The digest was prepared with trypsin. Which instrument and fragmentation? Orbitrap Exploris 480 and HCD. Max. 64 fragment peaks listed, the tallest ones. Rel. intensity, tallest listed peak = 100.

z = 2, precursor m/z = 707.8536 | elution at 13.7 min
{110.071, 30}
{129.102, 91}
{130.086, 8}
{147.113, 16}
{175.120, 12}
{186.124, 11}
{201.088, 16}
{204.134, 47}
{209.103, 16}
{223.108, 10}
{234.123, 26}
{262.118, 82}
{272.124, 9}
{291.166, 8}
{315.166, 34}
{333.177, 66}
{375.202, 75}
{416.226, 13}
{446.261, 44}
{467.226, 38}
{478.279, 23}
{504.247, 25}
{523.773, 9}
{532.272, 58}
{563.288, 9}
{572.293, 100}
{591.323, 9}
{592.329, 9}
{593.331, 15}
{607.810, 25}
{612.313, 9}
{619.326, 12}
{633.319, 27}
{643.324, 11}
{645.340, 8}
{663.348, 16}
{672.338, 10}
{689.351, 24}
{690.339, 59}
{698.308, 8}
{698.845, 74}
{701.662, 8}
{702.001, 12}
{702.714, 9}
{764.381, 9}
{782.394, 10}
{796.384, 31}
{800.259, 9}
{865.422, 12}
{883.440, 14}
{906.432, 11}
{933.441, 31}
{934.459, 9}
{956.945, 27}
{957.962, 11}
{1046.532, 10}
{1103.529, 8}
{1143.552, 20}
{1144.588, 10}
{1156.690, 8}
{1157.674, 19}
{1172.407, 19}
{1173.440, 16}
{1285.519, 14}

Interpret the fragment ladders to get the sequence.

The precursor has m/z 707.8536 and charge 2+, which gives a neutral mass of 1413.693 Da.

y ions read from the C-terminal end; the starting point is water plus a proton (19.018):
y1 147.113: +128.095 = K
y2 204.134: +57.021 = G
y3 291.166: +87.032 = S
y? 532.272: +241.106 = a gap of unknown composition
y? 633.319: +101.047 = T
y? 796.384: +163.065 = Y
y? 933.441: +137.057 = H
y? 1046.532: +113.091 = L/I
MH+ - last y ion: 368.17 = a gap of unknown composition

From the N-terminus, the b series, with one proton (1.007) as its origin:
b2 201.088: +200.081 = possibly A + E, or C + P
b3 272.124: +71.036 = A
b? 619.326: +347.202 = a gap of unknown composition
b? 782.394: +163.068 = Y
b? 883.440: +101.046 = T

Joining the ladders at b 272.124 and y 1046.532: 97.05 = P

Partial sequence: [200.081]APLHYT[241.106]SGK. Leu and Ile weigh the same, so both are written L.

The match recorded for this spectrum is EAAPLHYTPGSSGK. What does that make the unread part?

200.081 Da is EA, whose residues add up to 200.080.
241.106 Da is PGS, whose residues add up to 241.106.
Calculated mass 1413.689 Da; observed 1413.693 Da.

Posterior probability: 99%
Annotation:
147.113,y1
204.134,y2
291.166,y3
532.272,y6
633.319,y7
796.384,y8
933.441,y9
467.226,y9++
1046.532,y10
523.773,y10++
572.293,y11++
607.810,y12++
643.324,y13++
201.088,b2
272.124,b3
619.326,b6
782.394,b7
883.440,b8
129.102,y1-H2O
130.086,y1-NH3
186.124,y2-H2O
563.288,y11-H2O++
764.381,b7-H2O
865.422,b8-H2O
591.323,a6
698.845,precursor-H2O++
612.313,PLHYT internal
110.071,H immonium